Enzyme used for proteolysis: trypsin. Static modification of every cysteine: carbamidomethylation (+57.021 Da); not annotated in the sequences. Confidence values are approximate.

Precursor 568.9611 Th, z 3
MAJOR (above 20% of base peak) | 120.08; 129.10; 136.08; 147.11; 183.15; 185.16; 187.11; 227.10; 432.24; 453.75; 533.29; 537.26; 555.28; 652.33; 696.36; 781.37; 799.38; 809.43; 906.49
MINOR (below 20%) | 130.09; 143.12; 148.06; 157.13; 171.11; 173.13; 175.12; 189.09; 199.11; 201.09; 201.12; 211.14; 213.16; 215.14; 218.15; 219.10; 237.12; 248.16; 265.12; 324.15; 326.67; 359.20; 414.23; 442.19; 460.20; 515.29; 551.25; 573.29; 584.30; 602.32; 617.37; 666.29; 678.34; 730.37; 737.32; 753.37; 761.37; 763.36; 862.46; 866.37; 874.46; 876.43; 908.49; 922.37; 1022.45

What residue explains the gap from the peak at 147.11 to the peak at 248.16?
The two peaks differ by 101.05; this matches threonine (T), residue mass 101.05.

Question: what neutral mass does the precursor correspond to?
1703.861 Da, the result of (m/z minus 1.00728) times 3.

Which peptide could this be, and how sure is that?
ESDKLPEPIYTPSTK
Match confidence: secure, 99%

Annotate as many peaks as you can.
147.11 -> y1 | 248.16 -> y2 | 432.24 -> y4 | 533.29 -> y5 | 696.36 -> y6 | 809.43 -> y7 | 906.49 -> y8 | 453.75 -> y8^2 | 460.20 -> b4 | 573.29 -> b5 | 799.38 -> b7 | 129.10 -> y1-H2O | 130.09 -> y1-NH3 | 414.23 -> y4-H2O | 678.34 -> y6-H2O | 442.19 -> b4-H2O | 555.28 -> b5-H2O | 652.33 -> b6-H2O | 326.67 -> b6-H2O^2 | 781.37 -> b7-H2O | 189.09 -> a2 | 171.11 -> internal TP-CO | 183.15 -> internal LP-CO | 199.11 -> internal TP | 211.14 -> internal LP | 227.10 -> internal PE | 237.12 -> internal YT-CO | 265.12 -> internal YT | 324.15 -> internal PEP | 136.08 -> imm. Y

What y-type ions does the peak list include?
y1, y2, y4, y5, y6, y7 and y8.

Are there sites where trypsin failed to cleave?
1 missed, following K4.

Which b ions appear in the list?
b4, b5 and b7.